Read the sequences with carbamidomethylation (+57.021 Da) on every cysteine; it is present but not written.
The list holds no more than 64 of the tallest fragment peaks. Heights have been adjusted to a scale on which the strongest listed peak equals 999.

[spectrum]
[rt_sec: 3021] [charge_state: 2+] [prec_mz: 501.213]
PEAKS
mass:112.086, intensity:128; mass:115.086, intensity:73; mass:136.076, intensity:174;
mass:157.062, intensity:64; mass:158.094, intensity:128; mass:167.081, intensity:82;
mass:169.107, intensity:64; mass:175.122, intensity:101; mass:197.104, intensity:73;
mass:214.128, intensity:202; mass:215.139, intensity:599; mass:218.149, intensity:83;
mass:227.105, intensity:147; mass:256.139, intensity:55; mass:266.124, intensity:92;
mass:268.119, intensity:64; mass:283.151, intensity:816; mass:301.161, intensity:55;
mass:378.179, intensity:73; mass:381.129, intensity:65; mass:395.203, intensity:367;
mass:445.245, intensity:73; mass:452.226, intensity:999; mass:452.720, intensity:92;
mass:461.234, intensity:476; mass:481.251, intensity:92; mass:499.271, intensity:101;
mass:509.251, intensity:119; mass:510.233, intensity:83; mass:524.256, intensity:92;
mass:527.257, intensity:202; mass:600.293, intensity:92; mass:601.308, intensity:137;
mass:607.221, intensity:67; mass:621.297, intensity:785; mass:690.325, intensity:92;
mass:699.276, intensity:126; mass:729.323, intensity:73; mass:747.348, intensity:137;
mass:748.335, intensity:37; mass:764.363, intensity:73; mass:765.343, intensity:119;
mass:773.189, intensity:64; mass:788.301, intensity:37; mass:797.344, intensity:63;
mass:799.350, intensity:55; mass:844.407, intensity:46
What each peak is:
175.12 → y1 +R
395.20 → y3 +YG
524.26 → y4 +E
621.30 → y5 +P
788.30 → y6 +S[Phospho]
214.13 → b2 +RG
381.13 → b3 +S[Phospho]
607.22 → b5 +PE
158.09 → y1-NH3
378.18 → y3-NH3
690.33 → y6-H3PO4
747.35 → y7-H3PO4
197.10 → b2-NH3
283.15 → b3-H3PO4
509.25 → b5-H3PO4
729.32 → b7-H3PO4
452.23 → parent-H3PO4++
112.09 → immonium R-NH3
136.08 → immonium Y
Possible identities:
- RGS[Phospho]PEYGR - 99%
Molecular formula: C38H61N14O16P
Calculated mass: 1000.4128 Da
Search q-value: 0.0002
Residues whose order the peaks leave open: R1-G2, Y6-G7

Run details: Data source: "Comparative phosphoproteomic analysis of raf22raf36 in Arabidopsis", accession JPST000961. Biological source: Arabidopsis thaliana. The protease here was trypsin. Data acquired on TripleTOF 5600.